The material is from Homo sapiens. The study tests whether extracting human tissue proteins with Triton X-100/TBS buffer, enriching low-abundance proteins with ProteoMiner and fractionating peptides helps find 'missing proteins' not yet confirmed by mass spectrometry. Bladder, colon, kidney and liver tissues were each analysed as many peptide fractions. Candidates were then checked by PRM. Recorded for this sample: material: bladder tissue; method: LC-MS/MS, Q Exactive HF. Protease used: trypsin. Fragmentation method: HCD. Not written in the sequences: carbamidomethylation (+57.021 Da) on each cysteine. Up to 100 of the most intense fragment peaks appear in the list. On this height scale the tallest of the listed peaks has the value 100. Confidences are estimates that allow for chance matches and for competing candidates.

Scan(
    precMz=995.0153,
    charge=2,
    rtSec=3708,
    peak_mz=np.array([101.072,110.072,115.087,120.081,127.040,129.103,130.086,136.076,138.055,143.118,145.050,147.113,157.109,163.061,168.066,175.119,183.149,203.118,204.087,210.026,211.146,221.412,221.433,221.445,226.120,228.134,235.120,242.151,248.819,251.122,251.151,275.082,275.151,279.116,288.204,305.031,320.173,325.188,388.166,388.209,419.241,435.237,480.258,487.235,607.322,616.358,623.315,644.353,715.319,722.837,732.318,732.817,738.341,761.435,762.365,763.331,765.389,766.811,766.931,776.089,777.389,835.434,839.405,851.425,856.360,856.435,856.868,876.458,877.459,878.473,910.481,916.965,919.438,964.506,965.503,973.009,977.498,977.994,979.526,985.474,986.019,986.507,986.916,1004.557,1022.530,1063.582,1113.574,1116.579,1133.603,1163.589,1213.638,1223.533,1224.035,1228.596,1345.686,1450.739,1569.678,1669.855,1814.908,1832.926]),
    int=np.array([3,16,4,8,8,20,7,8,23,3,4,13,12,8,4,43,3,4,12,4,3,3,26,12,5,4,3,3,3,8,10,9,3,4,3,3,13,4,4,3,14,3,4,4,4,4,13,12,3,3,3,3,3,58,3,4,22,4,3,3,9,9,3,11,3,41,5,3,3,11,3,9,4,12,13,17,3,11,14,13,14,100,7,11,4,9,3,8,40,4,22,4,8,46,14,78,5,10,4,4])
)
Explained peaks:
  175.12 y1
  288.20 y2
  761.44 y6
  876.46 y7
  1004.56 y8
  1133.60 y9
  1345.69 y11
  1669.86 y14
  835.43 y14²⁺
  1832.93 y15
  916.97 y15²⁺
  320.17 b2
  644.35 b5
  856.44 b7
  985.47 b8
  1113.57 b9
  1228.60 b10
  851.43 b14²⁺
  1814.91 b15
  157.11 y1-H2O
  1116.58 y9-NH3
  839.41 b7-NH3
  616.36 a5
  986.02 p-H2O²⁺
  986.51 p-NH3²⁺
  226.12 internal PQ
  228.13 internal QV
  242.15 internal QL
  325.19 internal PQV
  101.07 immonium Q
  136.08 immonium Y
Candidate peptides:
- RYPQVPDEKDLMTQLR (confidence 99%)
Mods: none
Matched intensity: 47%
Species: Homo sapiens
Order not fixed by the main ion series: P3-V5, P6-D7, L11-Q14